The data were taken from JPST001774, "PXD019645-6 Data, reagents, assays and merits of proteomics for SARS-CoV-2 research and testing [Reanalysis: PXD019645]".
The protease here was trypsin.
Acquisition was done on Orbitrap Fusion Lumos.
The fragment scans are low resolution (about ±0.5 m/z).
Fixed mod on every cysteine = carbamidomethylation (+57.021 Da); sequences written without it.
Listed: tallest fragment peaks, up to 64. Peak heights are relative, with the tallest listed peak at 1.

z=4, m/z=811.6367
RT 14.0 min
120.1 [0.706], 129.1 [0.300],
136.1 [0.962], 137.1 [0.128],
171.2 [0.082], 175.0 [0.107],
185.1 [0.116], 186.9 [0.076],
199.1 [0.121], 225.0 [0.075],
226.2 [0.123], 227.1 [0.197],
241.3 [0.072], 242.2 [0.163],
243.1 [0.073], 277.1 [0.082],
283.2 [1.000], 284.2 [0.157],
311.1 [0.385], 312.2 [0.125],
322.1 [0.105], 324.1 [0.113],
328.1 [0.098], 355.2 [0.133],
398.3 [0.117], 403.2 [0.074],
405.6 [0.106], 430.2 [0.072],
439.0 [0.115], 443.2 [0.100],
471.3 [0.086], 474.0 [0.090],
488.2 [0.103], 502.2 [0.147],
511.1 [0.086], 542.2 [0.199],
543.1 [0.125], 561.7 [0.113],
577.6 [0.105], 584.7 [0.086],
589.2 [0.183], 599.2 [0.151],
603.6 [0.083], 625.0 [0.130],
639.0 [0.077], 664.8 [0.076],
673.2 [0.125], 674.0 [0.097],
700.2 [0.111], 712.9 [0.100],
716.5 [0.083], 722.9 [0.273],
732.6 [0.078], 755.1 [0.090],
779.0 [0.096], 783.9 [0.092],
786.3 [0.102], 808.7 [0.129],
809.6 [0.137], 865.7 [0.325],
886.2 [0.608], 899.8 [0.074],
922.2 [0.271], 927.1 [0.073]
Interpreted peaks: [(175.0, "y1 +R"), (322.1, "y2 +F"), (542.2, "y4 +GY"), (673.2, "y5 +M"), (865.7, "y14^2"), (577.6, "y14^3"), (922.2, "y15^2 +I"), (886.2, "y22^3"), (311.1, "b2 +FY"), (474.0, "b3 +Y"), (589.2, "b4 +D"), (283.2, "a2"), (120.1, "imm F"), (136.1, "imm Y")]
Likeliest peptide: FYYDPPEFQTIIIGDNKTQYHMGYFR
Confidence: 0.99
Elemental formula: C153H211N35O42S
Calculated monoisotopic mass: 3242.5172 Da
Precursor mass error: +0.2 ppm
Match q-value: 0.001
Measured neutral mass: 3242.518 Da